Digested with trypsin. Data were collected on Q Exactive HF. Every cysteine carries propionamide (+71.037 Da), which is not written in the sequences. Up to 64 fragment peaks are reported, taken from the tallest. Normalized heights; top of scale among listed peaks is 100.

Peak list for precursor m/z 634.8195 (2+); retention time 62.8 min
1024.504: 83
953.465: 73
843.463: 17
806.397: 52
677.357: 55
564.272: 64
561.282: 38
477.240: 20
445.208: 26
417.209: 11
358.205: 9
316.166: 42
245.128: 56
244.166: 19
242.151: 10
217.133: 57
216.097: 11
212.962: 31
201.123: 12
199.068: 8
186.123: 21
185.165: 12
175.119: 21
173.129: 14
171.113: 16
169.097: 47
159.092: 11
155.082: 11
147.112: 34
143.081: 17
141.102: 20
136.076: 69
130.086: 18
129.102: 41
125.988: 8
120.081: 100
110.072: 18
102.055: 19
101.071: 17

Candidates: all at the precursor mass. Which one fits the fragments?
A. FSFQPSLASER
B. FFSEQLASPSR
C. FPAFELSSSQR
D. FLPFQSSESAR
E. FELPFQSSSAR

Best fit: C
A count of matched b and y ions gives 2 for A, 2 for B, 10 for C, 3 for D and 2 for E.

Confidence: near certain
Peak assignments: y1 = 175.119; y4 = 477.240; y5 = 564.272; y6 = 677.357; y7 = 806.397; y8 = 953.465; y9 = 1024.504; y10(2+) = 561.282; b2 = 245.128; b3 = 316.166; a2 = 217.133; internal PA-28 = 141.102; internal PA = 169.097; internal LS-28 = 173.129; internal LS = 201.123; internal SQ = 216.097; internal PAFE = 445.208; Imm-Q = 101.071; Imm-E = 102.055; Imm-F = 120.081